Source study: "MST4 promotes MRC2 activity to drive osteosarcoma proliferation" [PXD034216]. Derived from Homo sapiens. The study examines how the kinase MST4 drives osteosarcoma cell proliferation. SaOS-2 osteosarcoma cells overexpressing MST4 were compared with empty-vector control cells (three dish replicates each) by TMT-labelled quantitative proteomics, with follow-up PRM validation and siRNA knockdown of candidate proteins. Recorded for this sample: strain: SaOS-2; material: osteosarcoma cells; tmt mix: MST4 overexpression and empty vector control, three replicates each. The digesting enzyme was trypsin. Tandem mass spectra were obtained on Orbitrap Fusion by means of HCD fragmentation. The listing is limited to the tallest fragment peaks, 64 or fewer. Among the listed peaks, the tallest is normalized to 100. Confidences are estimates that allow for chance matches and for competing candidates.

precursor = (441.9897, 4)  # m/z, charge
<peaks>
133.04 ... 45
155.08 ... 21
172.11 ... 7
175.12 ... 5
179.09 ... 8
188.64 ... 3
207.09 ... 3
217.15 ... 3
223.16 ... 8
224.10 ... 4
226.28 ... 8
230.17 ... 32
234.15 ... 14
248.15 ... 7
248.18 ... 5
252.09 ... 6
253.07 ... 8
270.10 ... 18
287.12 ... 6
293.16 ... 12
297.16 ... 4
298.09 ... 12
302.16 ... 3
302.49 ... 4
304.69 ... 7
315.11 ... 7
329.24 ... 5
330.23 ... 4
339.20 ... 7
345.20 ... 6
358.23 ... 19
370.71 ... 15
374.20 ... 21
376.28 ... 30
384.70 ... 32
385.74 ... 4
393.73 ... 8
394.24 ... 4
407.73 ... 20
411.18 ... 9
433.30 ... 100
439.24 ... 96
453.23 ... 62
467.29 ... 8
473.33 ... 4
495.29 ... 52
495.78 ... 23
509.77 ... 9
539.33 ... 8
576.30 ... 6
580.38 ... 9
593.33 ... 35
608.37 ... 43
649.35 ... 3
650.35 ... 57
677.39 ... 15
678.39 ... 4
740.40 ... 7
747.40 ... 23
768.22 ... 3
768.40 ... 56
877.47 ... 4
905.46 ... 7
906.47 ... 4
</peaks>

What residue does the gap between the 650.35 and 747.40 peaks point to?
A gap of 97.05 fits proline (P), residue mass 97.05.

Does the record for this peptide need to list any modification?
Yes. On the peptide: a TMT 6/10/11-plex tag on the N-terminus, carbamidomethylation on C4, carbamidomethylation on C9 and a TMT 6/10/11-plex tag on K11.

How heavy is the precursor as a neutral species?
By the relation M = (m/z − 1.00728) × 4, M is 1763.930 Da.

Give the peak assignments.
imm. C(cam) = 133.04; internal-PG = 155.08; y1++ = 188.64; y2++ = 217.15; tag ion = 230.17; b2++ = 248.15; internal-C(+57.02)H-CO = 270.10; y3++ = 297.16; internal-C(+57.02)H = 298.09; b5+++ = 302.49; b3++ = 304.69; internal-PGC(+57.02) = 315.11; a1+ = 330.23; b1+ = 358.23; y5++ = 374.20; y1+ = 376.28; b4++ = 384.70; internal-HIC(+57.02) = 411.18; y2+ = 433.30; b5++ = 453.23; a2+ = 467.29; b2+ = 495.29; b6++ = 509.77; y3-NH3+ = 576.30; a3+ = 580.38; y3+ = 593.33; b3+ = 608.37; y4+ = 650.35; a4+ = 740.40; y5+ = 747.40; b4+ = 768.40; a5+ = 877.47; b5+ = 905.46

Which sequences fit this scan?
(+229.16)-QHIC(+57.02)HIPGC(+57.02)GK(+229.16) - almost certain, 99%

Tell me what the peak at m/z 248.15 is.
m/z 248.15 is identified as b2++, representing the first 2 residues (QH), charge 2+.

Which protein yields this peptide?
Transcription factor Sp3 (SP3, Q02447), residues 620 to 630.

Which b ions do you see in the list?
b1, b2, b3, b4, b5 and b6.